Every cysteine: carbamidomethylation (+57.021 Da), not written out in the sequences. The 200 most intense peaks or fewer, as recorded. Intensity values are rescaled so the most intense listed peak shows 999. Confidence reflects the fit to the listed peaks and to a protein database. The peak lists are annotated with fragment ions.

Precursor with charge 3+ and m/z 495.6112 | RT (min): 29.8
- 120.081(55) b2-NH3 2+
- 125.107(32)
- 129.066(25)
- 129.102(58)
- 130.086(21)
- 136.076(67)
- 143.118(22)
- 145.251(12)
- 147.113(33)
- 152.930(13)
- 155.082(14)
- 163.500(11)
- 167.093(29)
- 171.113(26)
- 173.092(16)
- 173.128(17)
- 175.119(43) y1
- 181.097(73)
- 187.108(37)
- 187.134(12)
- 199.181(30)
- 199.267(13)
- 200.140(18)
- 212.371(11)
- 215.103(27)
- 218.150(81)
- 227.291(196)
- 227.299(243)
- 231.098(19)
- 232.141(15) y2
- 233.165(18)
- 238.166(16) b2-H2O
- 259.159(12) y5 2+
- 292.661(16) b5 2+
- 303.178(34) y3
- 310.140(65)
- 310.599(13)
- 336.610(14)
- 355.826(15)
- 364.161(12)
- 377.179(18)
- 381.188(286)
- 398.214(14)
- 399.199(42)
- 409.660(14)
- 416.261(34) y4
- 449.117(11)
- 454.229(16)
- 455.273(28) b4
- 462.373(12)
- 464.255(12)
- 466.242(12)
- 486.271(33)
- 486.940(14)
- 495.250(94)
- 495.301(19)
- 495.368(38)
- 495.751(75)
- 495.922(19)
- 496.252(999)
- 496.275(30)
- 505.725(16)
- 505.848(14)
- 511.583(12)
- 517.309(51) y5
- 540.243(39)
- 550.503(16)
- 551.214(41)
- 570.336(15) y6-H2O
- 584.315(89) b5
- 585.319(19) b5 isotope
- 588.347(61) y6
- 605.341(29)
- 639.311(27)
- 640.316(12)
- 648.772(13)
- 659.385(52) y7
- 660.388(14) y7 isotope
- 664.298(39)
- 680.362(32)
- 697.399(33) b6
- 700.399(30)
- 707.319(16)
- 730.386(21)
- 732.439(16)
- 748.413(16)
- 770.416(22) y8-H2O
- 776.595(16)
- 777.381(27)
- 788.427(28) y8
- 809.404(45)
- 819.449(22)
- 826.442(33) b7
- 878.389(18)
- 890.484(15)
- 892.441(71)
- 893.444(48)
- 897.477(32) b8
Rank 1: VRAQEIEAATLAGR
Chance of being right: 99%
Calculated mass: 1483.8107 Da | Cleavages seen: 10 of 13 | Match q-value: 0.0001 | From protein: Smoothelin (SMTN, P53814) | Position in protein: 118-131 | Observed mass: 1483.812 Da

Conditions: Taxonomy: Homo sapiens. Enzyme used for proteolysis: trypsin. For these measurements the instrument was Orbitrap Exploris 480 and fragmentation was done by HCD.